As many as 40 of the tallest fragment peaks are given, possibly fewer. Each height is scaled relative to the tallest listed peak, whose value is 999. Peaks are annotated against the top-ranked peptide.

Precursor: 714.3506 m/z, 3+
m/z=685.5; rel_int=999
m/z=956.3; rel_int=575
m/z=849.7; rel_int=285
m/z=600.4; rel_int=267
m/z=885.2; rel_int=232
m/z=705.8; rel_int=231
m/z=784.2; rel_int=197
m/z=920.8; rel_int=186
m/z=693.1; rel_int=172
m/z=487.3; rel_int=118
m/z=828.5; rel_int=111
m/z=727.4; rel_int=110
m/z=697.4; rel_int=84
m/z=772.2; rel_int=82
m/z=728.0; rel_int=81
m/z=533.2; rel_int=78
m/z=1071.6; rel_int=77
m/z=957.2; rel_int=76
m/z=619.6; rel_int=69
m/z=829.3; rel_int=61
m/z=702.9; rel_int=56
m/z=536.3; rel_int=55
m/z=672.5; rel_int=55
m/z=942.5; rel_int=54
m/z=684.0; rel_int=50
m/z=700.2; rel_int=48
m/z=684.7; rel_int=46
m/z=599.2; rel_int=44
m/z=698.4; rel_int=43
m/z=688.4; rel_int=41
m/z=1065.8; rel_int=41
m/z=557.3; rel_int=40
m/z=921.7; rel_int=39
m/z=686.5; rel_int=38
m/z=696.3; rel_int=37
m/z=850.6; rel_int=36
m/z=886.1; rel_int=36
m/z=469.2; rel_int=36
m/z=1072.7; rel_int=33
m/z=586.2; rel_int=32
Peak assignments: y5 (533.2); y11^2 (619.6); y12^2 (684.0); y13^2 (727.4); y14^2 (784.2); y15^2 (849.7); y16^2 (885.2); y17^2 (920.8); y18^2 (956.3); b7 (688.4); b6-H2O (557.3)
Candidate peptides:
1. TEAAAMISEAQAYRDSAVTR (high, 90%)
Modified residues: none | Molecular formula: C88H145N27O33S | Mass error: +3.8 ppm | Cleavages seen: 9 of 19 | Protein's organism: Acidithiobacillus caldus | Observed mass: 2140.030 Da

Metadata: The sample is from Acidithiobacillus caldus. For digestion, trypsin was used. Instrument: LTQ Orbitrap Elite, CID. MS2 resolution: low (0.5 m/z tolerance).